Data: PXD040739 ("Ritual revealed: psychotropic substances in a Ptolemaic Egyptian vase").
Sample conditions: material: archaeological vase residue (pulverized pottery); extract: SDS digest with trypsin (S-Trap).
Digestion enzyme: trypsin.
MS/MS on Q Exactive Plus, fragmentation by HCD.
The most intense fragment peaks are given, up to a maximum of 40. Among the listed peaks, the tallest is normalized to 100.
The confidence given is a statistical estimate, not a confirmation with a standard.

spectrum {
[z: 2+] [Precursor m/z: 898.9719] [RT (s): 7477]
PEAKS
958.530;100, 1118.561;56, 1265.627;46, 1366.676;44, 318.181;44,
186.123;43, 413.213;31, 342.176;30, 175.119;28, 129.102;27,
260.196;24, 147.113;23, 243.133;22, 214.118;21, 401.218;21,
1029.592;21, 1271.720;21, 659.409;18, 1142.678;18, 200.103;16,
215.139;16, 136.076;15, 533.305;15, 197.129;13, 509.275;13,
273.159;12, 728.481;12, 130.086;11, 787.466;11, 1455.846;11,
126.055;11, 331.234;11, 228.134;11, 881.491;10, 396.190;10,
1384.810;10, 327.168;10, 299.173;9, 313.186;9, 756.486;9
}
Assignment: LGFLTFC[+57.0215]PTNLGTSIR - high, 90%
Modifications: carbamidomethylation on C7
Intensity explained: 39%
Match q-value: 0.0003
Precursor neutral mass: 1795.929 Da
Interpreted peaks: 958.530 -> y9; 1118.561 -> y10; 1265.627 -> y11; 1366.676 -> y12; 318.181 -> b3; 175.119 -> y1; 533.305 -> y5; 509.275 -> internal-FLTF
Looks chimeric with: NVQALEIELQSQLALK (2+, m/z 899.01): 147.113 -> y1; 214.118 -> b2; 260.196 -> y2; 331.234 -> y3; 342.176 -> b3; 413.213 -> b4; 659.409 -> y6; 787.466 -> y7; 1029.592 -> y9; 1142.678 -> y10; 1271.720 -> y11; 1384.810 -> y12; 1455.846 -> y13